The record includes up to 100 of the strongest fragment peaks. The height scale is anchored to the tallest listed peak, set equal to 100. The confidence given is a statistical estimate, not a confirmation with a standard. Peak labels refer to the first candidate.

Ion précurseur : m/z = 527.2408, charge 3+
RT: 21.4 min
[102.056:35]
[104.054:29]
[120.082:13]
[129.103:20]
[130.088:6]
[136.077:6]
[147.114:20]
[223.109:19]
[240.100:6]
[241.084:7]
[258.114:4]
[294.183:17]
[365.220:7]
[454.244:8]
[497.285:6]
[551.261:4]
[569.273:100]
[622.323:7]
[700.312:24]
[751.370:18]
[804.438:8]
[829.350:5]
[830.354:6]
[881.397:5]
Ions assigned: [(102.056, "immonium E"), (104.054, "immonium M"), (120.082, "immonium F"), (129.103, "y1-18"), (130.088, "y1-17"), (147.114, "y1"), (294.183, "y2"), (365.220, "y3"), (454.244, "b4"), (551.261, "b5-18"), (569.273, "b5"), (622.323, "y5"), (700.312, "b6"), (751.370, "y6"), (829.350, "b7")]
Candidate: RPAEDMEEEQAFK (prob. 99%)
Formula: C66H102N18O25S | Monoisotopic mass: 1578.6984 Da | Precursor mass error: +1.4 ppm | Explained intensity: 83% | Cleavages seen: 8 of 12 | From protein: Heterogeneous nuclear ribonucleoprotein K (Hnrnpk, P61979) | Location: 22-34 | Organism: Mus musculus | Measured neutral mass: 1578.701 Da | Residues the ladder does not order: R1-E4, E9-Q10

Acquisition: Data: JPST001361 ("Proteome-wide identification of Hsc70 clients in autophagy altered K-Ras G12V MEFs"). The specimen is from Mus musculus. The sample: strain: mouse embryonic fibroblasts, K-Ras G12V; material: cells; extract: Hsc70 co-immunoprecipitation. Digestion enzyme: trypsin. These spectra were measured on Q Exactive.